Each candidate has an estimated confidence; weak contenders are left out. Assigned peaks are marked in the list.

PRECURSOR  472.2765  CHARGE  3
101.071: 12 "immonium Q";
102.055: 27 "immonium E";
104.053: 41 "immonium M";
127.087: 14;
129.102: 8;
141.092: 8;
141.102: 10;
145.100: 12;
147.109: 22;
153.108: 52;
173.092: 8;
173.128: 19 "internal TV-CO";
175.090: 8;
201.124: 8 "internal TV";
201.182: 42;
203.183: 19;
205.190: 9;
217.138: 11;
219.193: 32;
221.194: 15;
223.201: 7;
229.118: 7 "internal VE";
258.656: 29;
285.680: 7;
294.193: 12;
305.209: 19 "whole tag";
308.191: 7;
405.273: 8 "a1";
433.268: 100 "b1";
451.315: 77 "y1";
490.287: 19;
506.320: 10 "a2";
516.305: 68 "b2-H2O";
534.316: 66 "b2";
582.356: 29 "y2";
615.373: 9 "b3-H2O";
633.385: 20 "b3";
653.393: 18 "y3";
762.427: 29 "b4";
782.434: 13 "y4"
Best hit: (itraq8)-QTVEAMK(itraq8)
Match confidence: 99%
PTMs: an iTRAQ 8-plex tag on the N-terminus and an iTRAQ 8-plex tag on K7; Error: -2.4 ppm; Intensity explained: 62%; Bonds covered: 6 of 6; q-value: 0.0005; Precursor neutral mass: 1413.808 Da

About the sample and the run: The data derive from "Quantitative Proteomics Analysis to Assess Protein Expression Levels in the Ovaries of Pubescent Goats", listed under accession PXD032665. The sample derives from Capra hircus. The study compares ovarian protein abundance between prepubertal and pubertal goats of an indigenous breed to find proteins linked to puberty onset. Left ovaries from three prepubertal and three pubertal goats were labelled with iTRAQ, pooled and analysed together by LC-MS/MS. Sample details: strain: Anhui white goat; material: ovary; itraq mix: prepubertal and pubertal ovaries. Proteolytic enzyme: trypsin. Note that the instrument was Q Exactive HF.